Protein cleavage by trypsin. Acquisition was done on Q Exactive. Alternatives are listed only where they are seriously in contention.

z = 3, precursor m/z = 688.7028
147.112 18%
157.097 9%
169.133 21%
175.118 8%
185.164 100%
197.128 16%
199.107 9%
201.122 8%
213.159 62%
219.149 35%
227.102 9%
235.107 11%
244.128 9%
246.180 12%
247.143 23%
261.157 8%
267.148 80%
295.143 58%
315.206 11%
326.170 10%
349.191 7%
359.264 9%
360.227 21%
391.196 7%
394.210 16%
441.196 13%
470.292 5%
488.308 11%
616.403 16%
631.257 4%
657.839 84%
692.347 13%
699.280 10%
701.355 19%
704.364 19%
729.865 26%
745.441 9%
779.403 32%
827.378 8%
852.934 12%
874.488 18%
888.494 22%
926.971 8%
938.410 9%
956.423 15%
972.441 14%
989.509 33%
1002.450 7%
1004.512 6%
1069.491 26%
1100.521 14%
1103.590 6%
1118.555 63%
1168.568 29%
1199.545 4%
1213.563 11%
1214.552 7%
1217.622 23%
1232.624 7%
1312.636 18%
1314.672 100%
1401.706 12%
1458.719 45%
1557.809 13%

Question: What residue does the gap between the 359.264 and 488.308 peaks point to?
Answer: The distance between the peaks is 129.044, which fits the residue mass of glutamate (E), 129.043.

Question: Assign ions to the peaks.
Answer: y1 at 147.112 | y2 at 246.180 | y3 at 359.264 | y4 at 488.308 | y5 at 616.403 | y6 at 745.441 | y7 at 874.488 | y8 at 989.509 | y9 at 1118.555 | y10 at 1217.622 | y11 at 1314.672 | y11^2+ at 657.839 | y12 at 1401.706 | y12^2+ at 701.355 | y13 at 1458.719 | y13^2+ at 729.865 | y14 at 1557.809 | y14^2+ at 779.403 | y15^2+ at 852.934 | b2 at 213.159 | b3 at 360.227 | y4-H2O at 470.292 | y12-H2O^2+ at 692.347 | a2 at 185.164 | internal VG at 157.097 | internal PV-CO at 169.133 | internal PV at 197.128 | internal VF-CO at 219.149 | internal VGS at 244.128 | internal VF at 247.143 | internal FF-CO at 267.148 | internal FF at 295.143 | internal PVE at 326.170 | internal FVGS at 391.196 | internal VFF at 394.210 | internal PVED at 441.196 | internal PVEDEE at 699.280

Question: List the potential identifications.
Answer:
- IVFFVGSPVEDEEKELVK - 99%